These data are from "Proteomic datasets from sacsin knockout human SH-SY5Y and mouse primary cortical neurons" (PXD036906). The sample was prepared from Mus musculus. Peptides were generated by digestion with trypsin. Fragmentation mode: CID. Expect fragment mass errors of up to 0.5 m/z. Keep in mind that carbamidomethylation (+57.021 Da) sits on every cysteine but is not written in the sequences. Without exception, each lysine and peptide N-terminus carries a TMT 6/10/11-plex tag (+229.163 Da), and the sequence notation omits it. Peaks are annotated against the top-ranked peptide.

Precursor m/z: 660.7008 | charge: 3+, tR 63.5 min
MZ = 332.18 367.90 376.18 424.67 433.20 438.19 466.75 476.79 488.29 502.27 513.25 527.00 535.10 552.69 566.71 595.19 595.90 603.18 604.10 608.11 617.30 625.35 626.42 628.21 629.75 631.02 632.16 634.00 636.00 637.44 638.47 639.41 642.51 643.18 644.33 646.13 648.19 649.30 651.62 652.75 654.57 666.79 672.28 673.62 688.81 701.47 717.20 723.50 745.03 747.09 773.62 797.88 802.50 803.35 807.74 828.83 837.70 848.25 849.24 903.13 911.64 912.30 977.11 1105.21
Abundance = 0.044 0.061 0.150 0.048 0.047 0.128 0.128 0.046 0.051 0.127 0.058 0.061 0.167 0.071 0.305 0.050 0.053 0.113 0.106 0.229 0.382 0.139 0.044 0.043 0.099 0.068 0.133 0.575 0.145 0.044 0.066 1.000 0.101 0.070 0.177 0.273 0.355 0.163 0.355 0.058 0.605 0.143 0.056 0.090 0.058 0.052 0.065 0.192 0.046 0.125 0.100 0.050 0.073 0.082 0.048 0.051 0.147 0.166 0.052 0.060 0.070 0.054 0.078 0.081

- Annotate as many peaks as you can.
  b3²⁺ (332.18) | y7²⁺ (424.67) | b5²⁺ (438.19) | b6²⁺ (466.75) | b7²⁺ (502.27) | y4 (535.10) | b8²⁺ (566.71) | b9-H2O²⁺ (608.11) | b9²⁺ (617.30) | b3-NH3 (646.13) | y5 (648.19) | y5 M+1 (649.30) | p-H2O³⁺ (654.57) | b10²⁺ (666.79) | b11²⁺ (723.50) | y6 (747.09) | b12²⁺ (773.62) | y14²⁺ (797.88) | b13²⁺ (837.70) | y7 (848.25) | y7 M+1 (849.24)

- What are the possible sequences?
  {"RYNVLGAETVLTQMR": 0.99}

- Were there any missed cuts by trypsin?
  1, namely after R1.